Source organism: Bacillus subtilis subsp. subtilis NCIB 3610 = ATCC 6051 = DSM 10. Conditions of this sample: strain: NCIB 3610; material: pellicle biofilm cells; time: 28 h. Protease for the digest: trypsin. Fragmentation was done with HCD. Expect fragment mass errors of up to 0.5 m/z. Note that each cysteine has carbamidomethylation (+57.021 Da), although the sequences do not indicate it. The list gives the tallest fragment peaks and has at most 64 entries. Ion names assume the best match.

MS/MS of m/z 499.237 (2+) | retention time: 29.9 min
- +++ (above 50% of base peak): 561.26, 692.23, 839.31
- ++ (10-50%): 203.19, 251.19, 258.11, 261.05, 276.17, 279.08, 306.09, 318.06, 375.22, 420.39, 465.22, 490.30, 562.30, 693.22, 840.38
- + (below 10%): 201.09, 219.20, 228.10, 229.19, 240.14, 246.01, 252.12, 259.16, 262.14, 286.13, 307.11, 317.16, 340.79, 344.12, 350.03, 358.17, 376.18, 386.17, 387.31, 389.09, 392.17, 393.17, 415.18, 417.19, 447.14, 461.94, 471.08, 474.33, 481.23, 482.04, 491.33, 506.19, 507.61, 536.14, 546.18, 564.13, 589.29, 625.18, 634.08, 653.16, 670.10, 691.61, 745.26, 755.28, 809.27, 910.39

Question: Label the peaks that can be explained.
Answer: 276.17 y2 | 375.22 y3 | 561.26 y5 | 692.23 y6 | 839.31 y7 | 420.39 y7++ | 910.39 y8 | 306.09 b3 | 258.11 y2-H2O | 358.17 y3-NH3 | 376.18 y3 isotope | 562.30 y5 isotope | 693.22 y6 isotope | 840.38 y7 isotope

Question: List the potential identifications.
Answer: SAFMADVEK
Confidence in the match: 99%

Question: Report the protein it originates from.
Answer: Anthranilate synthase component 1 (trpE, P03963), residues 232 to 240.

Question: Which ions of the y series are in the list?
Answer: y2, y3, y5, y6, y7 and y8.